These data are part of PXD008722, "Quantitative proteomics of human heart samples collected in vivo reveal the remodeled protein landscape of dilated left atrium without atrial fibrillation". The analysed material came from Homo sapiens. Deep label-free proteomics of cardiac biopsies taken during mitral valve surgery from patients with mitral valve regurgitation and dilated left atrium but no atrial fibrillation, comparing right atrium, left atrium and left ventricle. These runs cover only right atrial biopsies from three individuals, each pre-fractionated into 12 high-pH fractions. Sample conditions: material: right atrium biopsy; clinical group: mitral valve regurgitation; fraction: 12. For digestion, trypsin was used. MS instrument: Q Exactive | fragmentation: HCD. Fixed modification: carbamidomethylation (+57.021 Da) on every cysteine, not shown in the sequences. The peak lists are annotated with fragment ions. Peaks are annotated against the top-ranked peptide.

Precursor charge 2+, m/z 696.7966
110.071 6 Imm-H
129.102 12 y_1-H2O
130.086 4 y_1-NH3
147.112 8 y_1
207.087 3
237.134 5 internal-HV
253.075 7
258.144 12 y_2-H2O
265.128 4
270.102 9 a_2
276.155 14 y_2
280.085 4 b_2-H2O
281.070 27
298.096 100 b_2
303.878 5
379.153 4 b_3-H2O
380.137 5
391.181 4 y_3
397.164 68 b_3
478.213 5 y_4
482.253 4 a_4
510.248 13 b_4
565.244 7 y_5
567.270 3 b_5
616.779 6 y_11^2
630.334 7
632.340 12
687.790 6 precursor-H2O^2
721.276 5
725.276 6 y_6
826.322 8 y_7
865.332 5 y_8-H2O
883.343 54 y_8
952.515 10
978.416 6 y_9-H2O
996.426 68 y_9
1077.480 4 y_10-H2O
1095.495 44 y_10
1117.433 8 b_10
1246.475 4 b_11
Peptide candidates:
1. CHVIGTCSSDEK (very strong, 99%)
Chemical formula: C54H89N17O22S2
Backbone bonds with an ion: 11 of 11
From protein: Prostaglandin reductase 3 (PTGR3, Q8N4Q0)
Taxon: Homo sapiens
Measured neutral mass: 1391.579 Da
Order not fixed by the main ion series: none